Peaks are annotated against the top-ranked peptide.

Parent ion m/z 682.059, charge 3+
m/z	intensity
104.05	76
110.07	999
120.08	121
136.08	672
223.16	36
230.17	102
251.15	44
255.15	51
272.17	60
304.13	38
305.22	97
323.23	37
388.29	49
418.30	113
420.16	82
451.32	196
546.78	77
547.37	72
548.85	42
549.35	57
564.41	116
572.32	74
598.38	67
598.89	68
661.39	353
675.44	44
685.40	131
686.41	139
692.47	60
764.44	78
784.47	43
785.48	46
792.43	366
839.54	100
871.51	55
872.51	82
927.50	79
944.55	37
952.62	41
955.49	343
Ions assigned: {"451.32": "y1", "564.41": "y2", "692.47": "y3", "839.54": "y4", "952.62": "y5", "418.30": "b1", "661.39": "b3", "792.43": "b4", "955.49": "b5", "546.78": "b6++", "675.44": "y3-NH3", "764.44": "a4", "927.50": "a5", "223.16": "int HL-CO", "251.15": "int HL", "104.05": "immonium M", "110.07": "immonium H", "120.08": "immonium F", "136.08": "immonium Y", "305.22": "whole tag"}
Proposed sequence: [TMTpro]-LENMYHLFQLK[TMTpro]
How sure: very strong, 99%
Alternatives: none in contention
Intensity explained: 75%; Cleavages seen: 9 of 10; Neutral mass: 2043.155 Da

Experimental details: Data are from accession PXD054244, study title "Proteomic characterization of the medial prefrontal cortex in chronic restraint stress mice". The sample under study is from Mus musculus. Medial prefrontal cortex lysed in SDS buffer with protease inhibitors, reduced with DTT, alkylated with iodoacetamide, acetone precipitated, digested, TMT labelled; LC-MS/MS on Orbitrap Fusion Lumos. Conditions of this sample: material: medial prefrontal cortex. Digestion enzyme: trypsin. Spectra from Orbitrap Fusion Lumos.